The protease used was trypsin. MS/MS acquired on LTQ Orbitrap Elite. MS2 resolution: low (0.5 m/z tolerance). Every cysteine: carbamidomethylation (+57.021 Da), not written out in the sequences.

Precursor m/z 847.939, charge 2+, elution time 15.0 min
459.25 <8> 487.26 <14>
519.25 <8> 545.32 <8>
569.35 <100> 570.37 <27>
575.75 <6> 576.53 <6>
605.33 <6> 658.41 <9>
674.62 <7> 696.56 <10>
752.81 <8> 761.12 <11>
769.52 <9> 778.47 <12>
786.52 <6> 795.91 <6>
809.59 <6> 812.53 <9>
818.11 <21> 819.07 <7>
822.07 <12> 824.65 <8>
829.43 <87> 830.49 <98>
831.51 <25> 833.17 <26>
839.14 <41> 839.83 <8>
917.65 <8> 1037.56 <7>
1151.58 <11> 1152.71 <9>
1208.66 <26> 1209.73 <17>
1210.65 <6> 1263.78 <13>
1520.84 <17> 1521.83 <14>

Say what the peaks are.
545.32 → y4+
658.41 → y5+
786.52 → y6+
917.65 → y7+
1151.58 → y9+
576.53 → y9++
1208.66 → y10+
487.26 → b5+
778.47 → b8+
1263.78 → b12+
696.56 → b13++
769.52 → y6-NH3+
459.25 → y7++ or a5+
761.12 → y13++ or b14++
1520.84 → y13+ or b14+
839.14 → precursor-H2O++
1152.71 → y9+ iso1
1209.73 → y10+ iso1

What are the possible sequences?
SSGVRGPHMQLLQER
Conf.: very strong

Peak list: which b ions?
b5, b8, b12 and b13.

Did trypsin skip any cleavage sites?
Count: 1. Location: after R5.

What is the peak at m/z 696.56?
The ion observed at m/z 696.56 is b13++. It represents the first 13 residues (SSGVRGPHMQLLQ), charge 2+.

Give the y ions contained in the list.
y4, y5, y6, y7, y9 and y10.